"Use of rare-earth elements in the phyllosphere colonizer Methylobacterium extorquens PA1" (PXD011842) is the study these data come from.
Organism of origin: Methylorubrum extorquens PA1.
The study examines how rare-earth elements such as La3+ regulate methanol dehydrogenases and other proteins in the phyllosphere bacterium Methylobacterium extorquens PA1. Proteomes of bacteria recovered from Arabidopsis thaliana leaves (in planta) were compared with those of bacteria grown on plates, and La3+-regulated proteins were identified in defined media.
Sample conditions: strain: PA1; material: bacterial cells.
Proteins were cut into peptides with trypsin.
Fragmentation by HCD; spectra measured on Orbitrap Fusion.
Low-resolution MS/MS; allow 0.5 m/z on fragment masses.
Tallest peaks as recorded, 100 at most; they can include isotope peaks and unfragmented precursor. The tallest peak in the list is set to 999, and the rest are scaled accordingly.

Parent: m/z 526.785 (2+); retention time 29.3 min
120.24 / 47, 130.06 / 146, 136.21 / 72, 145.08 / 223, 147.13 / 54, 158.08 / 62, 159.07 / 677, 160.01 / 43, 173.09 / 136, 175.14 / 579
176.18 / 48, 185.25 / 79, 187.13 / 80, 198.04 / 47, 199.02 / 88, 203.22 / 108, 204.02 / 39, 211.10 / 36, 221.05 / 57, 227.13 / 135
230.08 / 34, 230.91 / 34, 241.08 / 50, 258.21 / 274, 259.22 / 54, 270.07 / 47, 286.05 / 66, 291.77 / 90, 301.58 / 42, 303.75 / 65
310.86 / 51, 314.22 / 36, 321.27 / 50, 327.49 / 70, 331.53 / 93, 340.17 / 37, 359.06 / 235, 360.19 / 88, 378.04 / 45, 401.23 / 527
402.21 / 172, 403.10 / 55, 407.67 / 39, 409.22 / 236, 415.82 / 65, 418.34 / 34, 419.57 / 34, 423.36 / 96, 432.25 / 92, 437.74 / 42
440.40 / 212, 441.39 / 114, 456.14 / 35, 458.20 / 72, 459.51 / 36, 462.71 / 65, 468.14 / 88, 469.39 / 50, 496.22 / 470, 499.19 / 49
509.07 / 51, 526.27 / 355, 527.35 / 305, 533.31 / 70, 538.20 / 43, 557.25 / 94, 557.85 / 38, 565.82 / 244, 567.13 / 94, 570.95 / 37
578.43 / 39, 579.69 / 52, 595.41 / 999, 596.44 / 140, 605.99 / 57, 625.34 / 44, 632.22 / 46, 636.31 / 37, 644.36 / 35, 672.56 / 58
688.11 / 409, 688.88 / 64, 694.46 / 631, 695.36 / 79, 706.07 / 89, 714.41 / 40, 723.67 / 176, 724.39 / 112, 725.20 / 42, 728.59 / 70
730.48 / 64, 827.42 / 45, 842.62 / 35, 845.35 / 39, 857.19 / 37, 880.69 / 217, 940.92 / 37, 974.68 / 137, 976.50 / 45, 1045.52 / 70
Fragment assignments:
145.08  a2+
158.08  y1-NH3+
159.07  immonium W
173.09  b2+
175.14  y1+
359.06  b3+
409.22  y3+
458.20  b4+
496.22  y4+
557.25  b5+
595.41  y5+
596.44  y5+ 13C
644.36  b6+
694.46  y6+
695.36  y6+ 13C
880.69  y7+
Candidate sequences:
#1 TAWVVSPHR - 0.99
From protein: dTDP-4-dehydrorhamnose reductase (rfbD, A0AAX3WPJ2)
Location: 148-156
Residues the ladder does not order: T1-A2, P7-H8